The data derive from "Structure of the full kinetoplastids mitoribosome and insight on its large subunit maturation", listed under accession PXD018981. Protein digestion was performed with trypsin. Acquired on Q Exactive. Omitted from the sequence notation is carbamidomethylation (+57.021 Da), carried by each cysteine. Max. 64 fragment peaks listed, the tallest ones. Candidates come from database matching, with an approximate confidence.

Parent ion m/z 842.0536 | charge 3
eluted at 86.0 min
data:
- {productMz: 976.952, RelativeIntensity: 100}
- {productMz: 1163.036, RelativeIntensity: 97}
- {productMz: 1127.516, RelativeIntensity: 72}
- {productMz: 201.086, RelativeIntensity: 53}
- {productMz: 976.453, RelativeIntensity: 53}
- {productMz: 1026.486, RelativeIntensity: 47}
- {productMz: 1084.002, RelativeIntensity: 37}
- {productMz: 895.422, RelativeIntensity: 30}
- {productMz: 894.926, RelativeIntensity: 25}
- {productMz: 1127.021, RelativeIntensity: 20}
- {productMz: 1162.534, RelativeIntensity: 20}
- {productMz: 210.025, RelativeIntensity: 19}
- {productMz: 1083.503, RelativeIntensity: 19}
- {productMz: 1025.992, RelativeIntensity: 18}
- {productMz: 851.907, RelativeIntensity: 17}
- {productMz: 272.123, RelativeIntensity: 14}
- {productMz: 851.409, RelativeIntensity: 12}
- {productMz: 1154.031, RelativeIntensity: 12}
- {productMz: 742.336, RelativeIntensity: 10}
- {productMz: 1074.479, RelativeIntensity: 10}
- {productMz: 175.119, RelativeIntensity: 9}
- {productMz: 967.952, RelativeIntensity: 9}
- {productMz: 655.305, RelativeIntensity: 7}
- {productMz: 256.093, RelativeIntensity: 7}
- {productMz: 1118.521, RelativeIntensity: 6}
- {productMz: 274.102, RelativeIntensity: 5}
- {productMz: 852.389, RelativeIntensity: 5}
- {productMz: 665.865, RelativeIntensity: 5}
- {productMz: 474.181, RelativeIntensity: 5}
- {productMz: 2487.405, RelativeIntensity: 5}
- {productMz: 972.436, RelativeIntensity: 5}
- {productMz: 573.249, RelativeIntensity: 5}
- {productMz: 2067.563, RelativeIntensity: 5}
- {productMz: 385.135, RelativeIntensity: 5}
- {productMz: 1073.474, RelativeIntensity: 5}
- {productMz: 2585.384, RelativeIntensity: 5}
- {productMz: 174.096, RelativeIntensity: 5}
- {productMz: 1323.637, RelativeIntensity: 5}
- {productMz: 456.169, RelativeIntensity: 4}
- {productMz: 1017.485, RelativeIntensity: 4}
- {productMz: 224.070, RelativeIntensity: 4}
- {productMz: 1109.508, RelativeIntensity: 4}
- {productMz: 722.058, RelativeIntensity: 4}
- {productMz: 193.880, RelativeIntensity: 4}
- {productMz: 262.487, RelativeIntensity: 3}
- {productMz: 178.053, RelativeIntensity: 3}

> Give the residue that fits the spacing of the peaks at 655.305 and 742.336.
The residue matching the gap of 87.031 is serine (S), residue mass 87.032.

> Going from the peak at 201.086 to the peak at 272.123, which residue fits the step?
The residue matching the gap of 71.037 is alanine (A), residue mass 71.037.

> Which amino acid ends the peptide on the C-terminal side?
That is arginine (R).

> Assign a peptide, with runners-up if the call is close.
AEASDVYSGLRGSSATETSSYTER 0.99

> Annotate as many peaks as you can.
175.12 y1, 201.09 b2, 256.09 int ASD-H2O, 272.12 b3, 274.10 int ASD, 456.17 b5-H2O, 474.18 b5, 573.25 b6, 655.31 y5, 742.34 y6, 851.41 y16²⁺, 851.91 y16²⁺+i, 894.93 y17²⁺, 895.42 y17²⁺+i, 967.95 y18-NH3²⁺, 972.44 y8, 976.45 y18²⁺, 976.95 y18²⁺+i, 1017.49 y19-NH3²⁺, 1025.99 y19²⁺, 1073.47 y9, 1074.48 y20-H2O²⁺, 1083.50 y20²⁺, 1084.00 y20²⁺+i, 1118.52 y21-NH3²⁺, 1127.02 y21²⁺, 1154.03 y22-NH3²⁺, 1162.53 y22²⁺

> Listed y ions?
y1, y5, y6, y8, y9, y16, y17, y18, y19, y20, y21 and y22.

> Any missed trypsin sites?
The sequence shows 1: after R11.

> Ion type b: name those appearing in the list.
b2, b3, b5 and b6.

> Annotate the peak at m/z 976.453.
m/z 976.453 corresponds to y18²⁺, i.e. the last 18 residues (YSGLRGSSATETSSYTER), charge 2+.